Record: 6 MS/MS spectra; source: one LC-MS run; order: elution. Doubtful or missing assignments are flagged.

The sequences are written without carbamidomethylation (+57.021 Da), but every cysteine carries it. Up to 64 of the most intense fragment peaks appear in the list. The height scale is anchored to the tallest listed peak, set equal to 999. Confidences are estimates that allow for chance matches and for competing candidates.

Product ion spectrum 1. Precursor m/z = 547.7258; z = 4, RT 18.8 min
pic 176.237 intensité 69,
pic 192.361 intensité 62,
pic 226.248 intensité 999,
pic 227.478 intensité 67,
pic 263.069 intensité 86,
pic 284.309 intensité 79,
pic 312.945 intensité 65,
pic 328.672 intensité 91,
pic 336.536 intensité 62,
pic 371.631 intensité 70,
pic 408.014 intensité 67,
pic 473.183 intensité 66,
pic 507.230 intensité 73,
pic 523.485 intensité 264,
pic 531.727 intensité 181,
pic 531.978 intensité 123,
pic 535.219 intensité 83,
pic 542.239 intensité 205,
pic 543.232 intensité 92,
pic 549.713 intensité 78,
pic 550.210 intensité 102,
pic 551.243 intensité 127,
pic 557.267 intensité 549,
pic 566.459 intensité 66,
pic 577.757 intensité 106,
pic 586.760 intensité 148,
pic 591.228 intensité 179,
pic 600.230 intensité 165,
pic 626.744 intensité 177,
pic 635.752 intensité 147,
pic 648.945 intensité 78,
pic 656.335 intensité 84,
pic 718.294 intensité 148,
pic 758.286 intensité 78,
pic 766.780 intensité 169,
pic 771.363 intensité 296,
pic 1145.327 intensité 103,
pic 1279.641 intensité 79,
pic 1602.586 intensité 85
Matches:
#1 SKREES(+79.97)DGETAM(+15.99)DVSEGHK, possible
#2 S(+79.97)KREESDGETAM(+15.99)DVSEGHK, unlikely
Peak annotations for the leading candidate: 557.27 [y5]; 656.34 [y6]; 328.67 [y6(2+)]; 771.36 [y7]; 549.71 [b9(2+)]; 600.23 [b10(2+)]; 635.75 [b11(2+)]; 473.18 [b12(3+)]; 766.78 [b13(2+)]; 551.24 [b10-98(2+)]; 591.23 [b10-18(2+)]; 586.76 [b11-98(2+)]; 626.74 [b11-18(2+)]; 531.73 [precursor-64(4+)]; 543.23 [precursor-18(4+)]; 263.07 [M(+15.99)D internal]; 531.98 [precursor-64(4+) iso1]; 550.21 [b9(2+) iso1]

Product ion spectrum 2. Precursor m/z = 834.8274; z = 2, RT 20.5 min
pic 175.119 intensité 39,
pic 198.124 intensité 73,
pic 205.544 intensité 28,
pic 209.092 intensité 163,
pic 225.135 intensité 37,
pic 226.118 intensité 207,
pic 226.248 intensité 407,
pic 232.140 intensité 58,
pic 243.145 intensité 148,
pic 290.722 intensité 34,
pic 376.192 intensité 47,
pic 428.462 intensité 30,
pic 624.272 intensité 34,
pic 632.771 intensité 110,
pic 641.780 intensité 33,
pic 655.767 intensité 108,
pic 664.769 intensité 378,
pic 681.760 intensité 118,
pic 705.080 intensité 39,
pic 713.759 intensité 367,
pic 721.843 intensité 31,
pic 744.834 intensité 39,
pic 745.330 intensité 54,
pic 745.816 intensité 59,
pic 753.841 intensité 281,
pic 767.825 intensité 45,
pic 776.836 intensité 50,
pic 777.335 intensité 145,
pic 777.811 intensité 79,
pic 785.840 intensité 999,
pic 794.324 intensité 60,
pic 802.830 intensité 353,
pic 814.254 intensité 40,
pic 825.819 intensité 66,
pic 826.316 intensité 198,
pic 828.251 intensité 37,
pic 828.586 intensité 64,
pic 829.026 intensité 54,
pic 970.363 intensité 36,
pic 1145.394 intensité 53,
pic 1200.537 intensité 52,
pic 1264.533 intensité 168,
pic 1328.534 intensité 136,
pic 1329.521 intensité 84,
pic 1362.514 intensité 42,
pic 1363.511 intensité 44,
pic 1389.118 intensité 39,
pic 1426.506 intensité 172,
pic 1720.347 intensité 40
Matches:
#1 NKPGGFSSM(+15.99)GS(+79.97)M(+15.99)GSGR, unlikely
#2 NKPGGFSS(+79.97)M(+15.99)GSM(+15.99)GSGR, unlikely
#3 NKPGGFS(+79.97)SM(+15.99)GSM(+15.99)GSGR, unlikely
Peak annotations for the leading candidate: 175.12 [y1]; 232.14 [y2]; 376.19 [y4]; 1426.51 [y14]; 713.76 [y14(2+)]; 777.81 [y15(2+)]; 243.15 [b2]; 970.36 [y10-98]; 1328.53 [y14-98]; 1362.51 [y14-64]; 664.77 [y14-98(2+)]; 681.76 [y14-64(2+)]; 225.14 [b2-18]; 226.12 [b2-17]; 785.84 [precursor-98(2+)]; 802.83 [precursor-64(2+)]; 825.82 [precursor-18(2+)]; 826.32 [precursor-17(2+)]; 1363.51 [y14-64 iso1]

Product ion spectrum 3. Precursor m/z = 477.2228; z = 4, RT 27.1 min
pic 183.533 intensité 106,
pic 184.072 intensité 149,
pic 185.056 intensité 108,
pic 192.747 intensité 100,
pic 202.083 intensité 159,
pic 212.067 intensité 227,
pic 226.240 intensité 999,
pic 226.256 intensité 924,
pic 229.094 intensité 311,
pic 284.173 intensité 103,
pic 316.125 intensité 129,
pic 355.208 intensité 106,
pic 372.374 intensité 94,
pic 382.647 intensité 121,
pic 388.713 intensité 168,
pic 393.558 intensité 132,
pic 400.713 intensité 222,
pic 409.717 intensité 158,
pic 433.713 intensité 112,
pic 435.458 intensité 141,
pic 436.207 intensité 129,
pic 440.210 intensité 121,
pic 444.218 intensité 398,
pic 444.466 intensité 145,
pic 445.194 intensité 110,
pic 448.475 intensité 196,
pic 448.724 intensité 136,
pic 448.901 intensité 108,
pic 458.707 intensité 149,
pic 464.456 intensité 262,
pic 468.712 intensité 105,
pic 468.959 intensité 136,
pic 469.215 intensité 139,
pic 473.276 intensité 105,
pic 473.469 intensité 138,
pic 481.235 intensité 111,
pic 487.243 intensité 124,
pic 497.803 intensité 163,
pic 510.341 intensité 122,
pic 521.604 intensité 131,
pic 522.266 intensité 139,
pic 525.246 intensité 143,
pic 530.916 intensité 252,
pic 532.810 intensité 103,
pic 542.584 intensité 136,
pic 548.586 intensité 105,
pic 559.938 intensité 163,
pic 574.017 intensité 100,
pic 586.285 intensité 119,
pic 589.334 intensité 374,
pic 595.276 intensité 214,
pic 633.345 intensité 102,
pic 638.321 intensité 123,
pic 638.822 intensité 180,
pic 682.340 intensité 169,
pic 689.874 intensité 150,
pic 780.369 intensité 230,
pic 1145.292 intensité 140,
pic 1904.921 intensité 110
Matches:
#1 NNSNNSNS(+79.97)PHHLLLHK, probable
Peak annotations: 284.17 [y2]; 510.34 [y4]; 497.80 [y8(2+)]; 638.32 [y10(2+)]; 530.92 [y13(3+)]; 559.94 [y14(3+)]; 229.09 [b2]; 316.13 [b3]; 589.33 [y10-98(2+)]; 689.87 [y12-98(2+)]; 212.07 [b2-17]; 638.82 [y10(2+) iso1]

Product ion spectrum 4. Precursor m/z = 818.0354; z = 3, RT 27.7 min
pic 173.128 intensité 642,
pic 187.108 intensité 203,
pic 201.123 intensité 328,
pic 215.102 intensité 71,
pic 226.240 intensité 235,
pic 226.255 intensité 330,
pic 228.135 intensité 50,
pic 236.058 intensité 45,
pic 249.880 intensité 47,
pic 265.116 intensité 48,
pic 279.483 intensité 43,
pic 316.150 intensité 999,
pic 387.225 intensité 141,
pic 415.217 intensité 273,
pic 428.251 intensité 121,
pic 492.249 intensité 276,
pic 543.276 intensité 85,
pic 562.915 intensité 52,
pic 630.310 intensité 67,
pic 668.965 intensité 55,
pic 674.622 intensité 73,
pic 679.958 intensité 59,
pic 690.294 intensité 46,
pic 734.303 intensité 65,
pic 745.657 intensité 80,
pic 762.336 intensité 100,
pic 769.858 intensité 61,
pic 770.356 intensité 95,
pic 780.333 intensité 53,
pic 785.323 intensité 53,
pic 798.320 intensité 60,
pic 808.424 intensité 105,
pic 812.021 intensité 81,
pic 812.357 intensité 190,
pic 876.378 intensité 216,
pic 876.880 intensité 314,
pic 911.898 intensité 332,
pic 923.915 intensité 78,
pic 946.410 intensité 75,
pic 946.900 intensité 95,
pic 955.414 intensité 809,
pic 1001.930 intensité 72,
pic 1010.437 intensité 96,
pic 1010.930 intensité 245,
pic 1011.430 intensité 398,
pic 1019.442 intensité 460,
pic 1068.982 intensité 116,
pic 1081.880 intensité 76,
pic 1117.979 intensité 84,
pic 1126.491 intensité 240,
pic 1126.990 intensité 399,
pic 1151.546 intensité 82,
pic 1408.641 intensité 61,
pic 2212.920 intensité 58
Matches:
#1 SLDVQSANNDEQNNDSTKPM(+15.99)TK, confident
Peak annotations: 492.25 [y4]; 808.42 [y7]; 1151.55 [y10]; 1408.64 [y12]; 762.34 [y13(2+)]; 876.38 [y15(2+)]; 911.90 [y16(2+)]; 955.41 [y17(2+)]; 1019.44 [y18(2+)]; 1068.98 [y19(2+)]; 1126.49 [y20(2+)]; 201.12 [b2]; 316.15 [b3]; 415.22 [b4]; 543.28 [b5]; 630.31 [b6]; 428.25 [y4-64]; 946.41 [y17-18(2+)]; 946.90 [y17-17(2+)]; 1010.44 [y18-18(2+)]; 1010.93 [y18-17(2+)]; 1117.98 [y20-17(2+)]; 173.13 [a2]; 387.23 [a4]; 812.36 [precursor-17(3+)]; 187.11 [DV-28 internal]; 215.10 [DV internal]; 228.14 [VQ internal]; 876.88 [y15(2+) iso1]; 1011.43 [y18-17(2+) iso1]; 1126.99 [y20(2+) iso1]

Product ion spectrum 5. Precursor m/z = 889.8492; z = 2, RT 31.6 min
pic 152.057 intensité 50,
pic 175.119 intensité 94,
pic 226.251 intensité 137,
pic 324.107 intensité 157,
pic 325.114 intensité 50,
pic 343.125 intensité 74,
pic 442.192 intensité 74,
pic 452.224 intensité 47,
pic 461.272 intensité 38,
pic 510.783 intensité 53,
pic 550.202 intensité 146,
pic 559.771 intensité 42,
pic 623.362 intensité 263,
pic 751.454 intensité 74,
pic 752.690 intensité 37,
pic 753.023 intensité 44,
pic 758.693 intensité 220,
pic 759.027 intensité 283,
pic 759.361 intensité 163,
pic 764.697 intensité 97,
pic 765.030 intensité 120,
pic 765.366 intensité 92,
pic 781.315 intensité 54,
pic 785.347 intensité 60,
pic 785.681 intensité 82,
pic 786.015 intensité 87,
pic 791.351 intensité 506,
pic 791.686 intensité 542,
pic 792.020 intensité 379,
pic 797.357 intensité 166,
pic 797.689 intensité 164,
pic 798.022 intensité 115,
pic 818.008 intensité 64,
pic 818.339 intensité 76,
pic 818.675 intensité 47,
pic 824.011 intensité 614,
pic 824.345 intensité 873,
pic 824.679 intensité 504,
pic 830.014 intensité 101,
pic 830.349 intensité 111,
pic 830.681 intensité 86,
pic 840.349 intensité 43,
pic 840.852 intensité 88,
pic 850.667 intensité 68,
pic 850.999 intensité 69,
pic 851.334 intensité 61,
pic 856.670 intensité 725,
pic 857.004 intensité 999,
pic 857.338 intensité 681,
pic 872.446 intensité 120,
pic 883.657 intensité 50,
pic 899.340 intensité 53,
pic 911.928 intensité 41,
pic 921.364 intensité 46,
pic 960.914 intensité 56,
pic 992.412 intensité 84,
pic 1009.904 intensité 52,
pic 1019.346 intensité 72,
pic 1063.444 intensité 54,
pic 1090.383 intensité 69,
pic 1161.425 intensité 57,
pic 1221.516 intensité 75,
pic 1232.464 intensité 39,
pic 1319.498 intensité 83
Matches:
#1 DASSVSAAAS(+79.97)AGSEM(+15.99)DAR, probable
Peak annotations: 175.12 [y1]; 781.32 [y7]; 1019.35 [y9]; 1090.38 [y10]; 1161.43 [y11]; 1232.46 [y12]; 1319.50 [y13]; 921.36 [y9-98]; 992.41 [y10-98]; 1063.44 [y11-98]; 1221.52 [y13-98]; 343.13 [b4-18]; 442.19 [b5-18]; 840.85 [precursor-98(2+)]

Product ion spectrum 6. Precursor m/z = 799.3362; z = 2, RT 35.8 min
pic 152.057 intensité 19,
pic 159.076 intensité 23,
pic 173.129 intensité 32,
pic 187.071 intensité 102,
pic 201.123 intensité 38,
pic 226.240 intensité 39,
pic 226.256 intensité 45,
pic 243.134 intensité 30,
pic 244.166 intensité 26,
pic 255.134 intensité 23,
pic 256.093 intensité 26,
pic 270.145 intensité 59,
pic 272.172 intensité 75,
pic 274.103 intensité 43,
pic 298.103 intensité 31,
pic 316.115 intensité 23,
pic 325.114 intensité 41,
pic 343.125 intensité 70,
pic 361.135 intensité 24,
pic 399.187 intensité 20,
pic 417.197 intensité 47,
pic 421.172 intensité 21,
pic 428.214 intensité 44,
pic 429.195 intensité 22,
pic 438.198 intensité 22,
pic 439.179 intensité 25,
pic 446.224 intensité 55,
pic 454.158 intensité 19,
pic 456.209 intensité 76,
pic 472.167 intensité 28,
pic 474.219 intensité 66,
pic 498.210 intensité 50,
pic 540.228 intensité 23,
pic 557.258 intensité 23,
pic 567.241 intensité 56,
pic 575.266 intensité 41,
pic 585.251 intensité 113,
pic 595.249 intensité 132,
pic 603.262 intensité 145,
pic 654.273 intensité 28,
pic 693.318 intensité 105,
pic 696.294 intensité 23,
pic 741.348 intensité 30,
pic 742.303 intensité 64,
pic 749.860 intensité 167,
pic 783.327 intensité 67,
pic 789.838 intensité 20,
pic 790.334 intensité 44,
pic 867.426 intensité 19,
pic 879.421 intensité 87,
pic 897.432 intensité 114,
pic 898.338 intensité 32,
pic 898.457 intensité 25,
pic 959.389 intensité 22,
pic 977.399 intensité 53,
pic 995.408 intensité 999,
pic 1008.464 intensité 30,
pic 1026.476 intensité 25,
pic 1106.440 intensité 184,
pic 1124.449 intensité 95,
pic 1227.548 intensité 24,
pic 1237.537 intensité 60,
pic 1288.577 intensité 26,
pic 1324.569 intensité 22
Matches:
#1 GESSLEPDSTPSS(+79.97)PK, confident
Peak annotations: 244.17 [y2]; 595.25 [y5]; 696.29 [y6]; 783.33 [y7]; 995.41 [y9]; 498.21 [y9(2+)]; 1124.45 [y10]; 1237.54 [y11]; 1324.57 [y12]; 187.07 [b2]; 274.10 [b3]; 361.14 [b4]; 474.22 [b5]; 603.26 [b6]; 897.43 [y9-98]; 977.40 [y9-18]; 1026.48 [y10-98]; 1106.44 [y10-18]; 654.27 [y12-17(2+)]; 256.09 [b3-18]; 343.13 [b4-18]; 456.21 [b5-18]; 585.25 [b6-18]; 159.08 [a2]; 446.22 [a5]; 575.27 [a6]; 790.33 [precursor-18(2+)]; 173.13 [SL-28 internal]; 201.12 [SL internal]; 243.13 [LE internal]; 417.20 [ESSL internal]

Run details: Organism: Arabidopsis thaliana. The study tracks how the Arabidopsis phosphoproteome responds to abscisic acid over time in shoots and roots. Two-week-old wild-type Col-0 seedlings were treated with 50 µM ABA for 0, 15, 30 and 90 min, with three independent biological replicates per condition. Sample conditions: strain: Col-0; genotype: wild type; material: root; treatment: abscisic acid (ABA); dose: 50 µM; time: 0 min; extract: phosphopeptide enrichment (HAMMOC). Proteins were proteolysed with trypsin. Which instrument and fragmentation? Q Exactive and HCD.